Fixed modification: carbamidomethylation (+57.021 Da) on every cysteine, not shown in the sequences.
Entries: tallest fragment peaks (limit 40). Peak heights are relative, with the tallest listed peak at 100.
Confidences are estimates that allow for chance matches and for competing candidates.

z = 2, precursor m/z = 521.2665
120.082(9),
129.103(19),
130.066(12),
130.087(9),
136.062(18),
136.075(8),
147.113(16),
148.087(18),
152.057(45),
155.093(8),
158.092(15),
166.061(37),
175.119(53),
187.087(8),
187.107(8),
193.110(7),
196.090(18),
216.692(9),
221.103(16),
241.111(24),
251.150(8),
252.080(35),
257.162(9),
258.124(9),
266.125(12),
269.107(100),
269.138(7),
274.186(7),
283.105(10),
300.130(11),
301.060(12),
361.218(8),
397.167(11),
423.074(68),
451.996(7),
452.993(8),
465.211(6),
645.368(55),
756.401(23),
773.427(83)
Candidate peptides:
1) MHQGNISVR: 0.99
Monoisotopic mass: 1040.5185 Da
Precursor mass error: -0.1 ppm
Backbone bonds with an ion: 5 of 8
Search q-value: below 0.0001
From protein: UPF0260 protein PMI1174 (PMI1174, B4EVW1)
Species: Proteus mirabilis
Fragment matches: 158.09 = y1-17, 175.12 = y1, 187.11 = SV internal, 241.11 = a2, 257.16 = y2-17, 266.13 = HQ internal, 269.11 = b2, 274.19 = y2, 300.13 = QGN internal, 361.22 = y3, 397.17 = b3, 645.37 = y6, 756.40 = y7-17, 773.43 = y7

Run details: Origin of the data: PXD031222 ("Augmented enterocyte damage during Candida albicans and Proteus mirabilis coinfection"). Organisms in this study: Candida albicans and Proteus mirabilis HI4320. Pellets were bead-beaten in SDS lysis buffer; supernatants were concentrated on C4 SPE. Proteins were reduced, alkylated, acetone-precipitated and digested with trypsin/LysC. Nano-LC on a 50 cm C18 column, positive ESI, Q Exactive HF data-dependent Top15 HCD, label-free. Conditions of this sample: strain: HI4320; medium: KBM cell culture medium; treatment: none (unconditioned medium); time: 5 h. Enzyme: trypsin. The instrument was Q Exactive HF.